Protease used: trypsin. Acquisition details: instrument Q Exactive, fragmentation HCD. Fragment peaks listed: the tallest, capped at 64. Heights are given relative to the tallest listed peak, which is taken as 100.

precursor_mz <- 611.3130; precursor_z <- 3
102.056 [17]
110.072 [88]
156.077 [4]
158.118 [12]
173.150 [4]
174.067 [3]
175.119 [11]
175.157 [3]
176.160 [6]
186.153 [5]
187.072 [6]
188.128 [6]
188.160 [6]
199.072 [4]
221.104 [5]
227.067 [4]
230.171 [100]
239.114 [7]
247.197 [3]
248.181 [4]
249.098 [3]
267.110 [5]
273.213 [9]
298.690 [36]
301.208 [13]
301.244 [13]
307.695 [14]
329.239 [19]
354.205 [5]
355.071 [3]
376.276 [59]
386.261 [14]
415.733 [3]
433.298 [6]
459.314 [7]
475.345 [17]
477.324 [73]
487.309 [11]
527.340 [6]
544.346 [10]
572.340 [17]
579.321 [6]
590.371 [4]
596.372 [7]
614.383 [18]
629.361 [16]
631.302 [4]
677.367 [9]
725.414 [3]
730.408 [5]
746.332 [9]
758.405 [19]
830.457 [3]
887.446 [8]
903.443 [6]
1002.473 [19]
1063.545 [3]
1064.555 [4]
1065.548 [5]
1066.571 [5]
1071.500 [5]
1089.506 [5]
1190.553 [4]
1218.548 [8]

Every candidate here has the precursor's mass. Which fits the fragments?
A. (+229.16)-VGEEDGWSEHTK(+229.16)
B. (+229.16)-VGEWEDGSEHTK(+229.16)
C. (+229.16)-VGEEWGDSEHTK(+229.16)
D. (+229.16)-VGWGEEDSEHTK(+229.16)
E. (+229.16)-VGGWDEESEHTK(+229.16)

Answer: D ((+229.16)-VGWGEEDSEHTK(+229.16)).

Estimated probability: 99%
Assignments: 102.056 imm(E) | 110.072 imm(H) | 187.072 internal GE | 221.104 internal HT-H2O | 230.171 intact tag | 239.114 internal HT | 249.098 internal EH-H2O | 267.110 internal EH | 298.690 y3-H2O++ | 301.244 a1 | 307.695 y3++ | 329.239 b1 | 376.276 y1 | 386.261 b2 | 415.733 y5++ | 459.314 y2-H2O | 477.324 y2 | 544.346 a3 | 572.340 b3 | 596.372 y3-H2O | 614.383 y3 | 629.361 b4 | 725.414 y4-H2O | 730.408 a5 | 758.405 b5 | 830.457 y5 | 887.446 b6 | 1002.473 b7 | 1071.500 b8-H2O | 1089.506 b8 | 1190.553 a9 | 1218.548 b9